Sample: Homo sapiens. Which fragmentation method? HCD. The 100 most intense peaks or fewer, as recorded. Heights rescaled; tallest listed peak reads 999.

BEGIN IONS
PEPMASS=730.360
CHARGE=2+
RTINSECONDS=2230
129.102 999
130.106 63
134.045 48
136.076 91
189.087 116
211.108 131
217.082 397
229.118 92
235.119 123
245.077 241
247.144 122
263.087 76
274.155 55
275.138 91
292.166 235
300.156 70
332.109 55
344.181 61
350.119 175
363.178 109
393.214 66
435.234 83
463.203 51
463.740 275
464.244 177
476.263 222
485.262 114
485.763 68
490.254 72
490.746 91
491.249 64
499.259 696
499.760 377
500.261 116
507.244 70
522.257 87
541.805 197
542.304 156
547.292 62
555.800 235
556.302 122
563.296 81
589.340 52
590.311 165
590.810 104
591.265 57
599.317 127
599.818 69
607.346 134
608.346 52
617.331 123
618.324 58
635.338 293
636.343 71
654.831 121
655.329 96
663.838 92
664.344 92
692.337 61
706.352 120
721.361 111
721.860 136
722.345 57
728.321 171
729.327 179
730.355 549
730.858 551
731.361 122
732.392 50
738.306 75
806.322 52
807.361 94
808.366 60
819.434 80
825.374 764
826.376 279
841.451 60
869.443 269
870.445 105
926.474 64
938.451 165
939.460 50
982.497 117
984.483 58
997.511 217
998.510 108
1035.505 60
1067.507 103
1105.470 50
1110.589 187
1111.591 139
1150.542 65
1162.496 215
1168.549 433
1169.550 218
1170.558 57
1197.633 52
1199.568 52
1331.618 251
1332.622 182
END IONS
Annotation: 134.045: y1, 263.087: y2, 350.119: y3, 463.203: y4, 591.265: y6, 728.321: y7, 825.374: y8, 938.451: y9, 1067.507: y10, 1168.549: y11, 1331.618: y12, 292.166: b2, 393.214: b3, 522.257: b4, 635.338: b5, 732.392: b6, 435.234: b7²⁺, 926.474: b8, 463.740: b8²⁺, 997.511: b9, 499.259: b9²⁺, 1110.589: b10, 555.800: b10²⁺, 1197.633: b11, 599.317: b11²⁺, 663.838: b12²⁺, 245.077: y2-H2O, 332.109: y3-H2O, 807.361: y8-H2O, 1150.542: y11-H2O, 274.155: b2-H2O, 275.138: b2-NH3, 617.331: b5-H2O, 490.254: b9-H2O²⁺, 490.746: b9-NH3²⁺, 547.292: b10-NH3²⁺, 590.311: b11-H2O²⁺, 654.831: b12-H2O²⁺, 607.346: a5, 730.355: prec²⁺, 189.087: internal-SE-CO, 217.082: internal-SE, 235.119: internal-PH, 344.181: internal-TEL, 363.178: internal-PHGA, 476.263: internal-PHGAI, 507.244: internal-YTEL, 563.296: internal-PHGAIS, 136.076: immonium Y, 464.244: b8²⁺ iso1, 491.249: b9-NH3²⁺ iso1, 499.760: b9²⁺ iso1, 500.261: b9²⁺ iso2, 556.302: b10²⁺ iso1, 590.810: b11-H2O²⁺ iso1, 599.818: b11²⁺ iso1, 608.346: a5 iso1, 636.343: b5 iso1, 655.329: b12-H2O²⁺ iso1, 664.344: b12²⁺ iso1, 730.858: prec²⁺ iso1, 731.361: prec²⁺ iso2, 808.366: y8-H2O iso1, 826.376: y8 iso1, 939.460: y9 iso1, 998.510: b9 iso1, 1111.591: b10 iso1, 1169.550: y11 iso1, 1170.558: y11 iso2, 1332.622: y12 iso1
Shortlist:
1) KYTELPHGAISED | 99%
Modified residues: none | Formula: C64H98N16O23 | Calculated monoisotopic mass: 1458.6991 Da | Protein match: dCTP pyrophosphatase 1 (DCTPP1, Q9H773) | Protein positions: 140-152 | Order not fixed by the main ion series: none